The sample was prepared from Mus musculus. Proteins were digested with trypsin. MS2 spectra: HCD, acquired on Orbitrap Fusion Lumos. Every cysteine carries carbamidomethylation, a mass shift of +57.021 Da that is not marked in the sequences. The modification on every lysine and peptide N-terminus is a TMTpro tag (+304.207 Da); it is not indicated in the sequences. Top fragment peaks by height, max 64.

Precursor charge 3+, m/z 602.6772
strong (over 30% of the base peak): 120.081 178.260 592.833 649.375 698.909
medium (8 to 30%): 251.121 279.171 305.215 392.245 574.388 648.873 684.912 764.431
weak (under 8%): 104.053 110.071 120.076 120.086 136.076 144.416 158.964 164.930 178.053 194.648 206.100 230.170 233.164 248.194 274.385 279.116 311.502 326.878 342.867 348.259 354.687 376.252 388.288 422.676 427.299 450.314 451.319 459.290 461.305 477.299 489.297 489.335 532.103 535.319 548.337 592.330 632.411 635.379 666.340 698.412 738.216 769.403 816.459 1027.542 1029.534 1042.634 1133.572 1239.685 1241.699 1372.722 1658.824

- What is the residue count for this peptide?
  10 residues in total.

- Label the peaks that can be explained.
  m/z 279.17: y2
m/z 376.25: b1
m/z 477.30: b2
m/z 535.32: b4 2+
m/z 592.83: b5 2+
m/z 649.38: b6 2+
m/z 698.91: b7 2+
m/z 764.43: b8 2+
m/z 459.29: b2-H2O
m/z 348.26: a1
m/z 251.12: internal-MF-CO
m/z 279.12: internal-MF
m/z 548.34: internal-KD
m/z 104.05: immonium M
m/z 120.08: immonium F
m/z 305.22: cleaved tag

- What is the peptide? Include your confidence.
  - ATCKDLVMFI, near certain, 99%

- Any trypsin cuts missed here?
  Missed after K4; count 1.

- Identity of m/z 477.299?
  Ion b2 is the peak at m/z 477.299: the first 2 residues (AT), charge 1+.